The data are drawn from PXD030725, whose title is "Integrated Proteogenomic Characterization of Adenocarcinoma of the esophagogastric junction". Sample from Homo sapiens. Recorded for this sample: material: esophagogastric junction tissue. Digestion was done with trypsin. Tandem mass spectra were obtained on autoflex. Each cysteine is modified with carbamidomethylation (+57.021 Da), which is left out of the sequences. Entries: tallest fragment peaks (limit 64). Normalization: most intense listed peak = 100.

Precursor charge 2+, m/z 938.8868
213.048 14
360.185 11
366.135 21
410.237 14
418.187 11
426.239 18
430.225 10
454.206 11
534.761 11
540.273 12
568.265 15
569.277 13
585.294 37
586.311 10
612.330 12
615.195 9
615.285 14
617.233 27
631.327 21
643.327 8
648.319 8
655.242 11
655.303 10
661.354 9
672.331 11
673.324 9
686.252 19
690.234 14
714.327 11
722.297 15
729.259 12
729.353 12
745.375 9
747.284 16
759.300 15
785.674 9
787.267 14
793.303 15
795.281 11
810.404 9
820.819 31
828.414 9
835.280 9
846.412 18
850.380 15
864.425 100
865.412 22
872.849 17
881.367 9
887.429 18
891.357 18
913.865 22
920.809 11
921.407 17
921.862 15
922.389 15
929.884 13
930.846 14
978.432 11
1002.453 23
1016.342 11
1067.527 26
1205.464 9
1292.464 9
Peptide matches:
- DDKEEEEDGTGSPQLNN - high
Modifications: none
Chemical formula: C73H113N21O37
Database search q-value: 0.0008
Source protein: Beta-arrestin-1 (ARRB1, P49407)
Position in protein: 401-417
Species: Homo sapiens
Neutral mass: 1875.759 Da
Specificity: one end was not made by the enzyme
Annotation: 213.048 (b2-18), 360.185 (y3), 568.265 (y5-17), 585.294 (y5), 617.233 (b5), 655.303 (y6-17), 672.331 (y6), 686.252 (b13-18(2+)), 729.259 (b6-17), 729.353 (y7), 759.300 (b14(2+)), 872.849 (b16(2+)), 881.367 (y16(2+)), 887.429 (y9), 929.884 (precursor-18(2+)), 1002.453 (y10), 1205.464 (b11), 1292.464 (b12)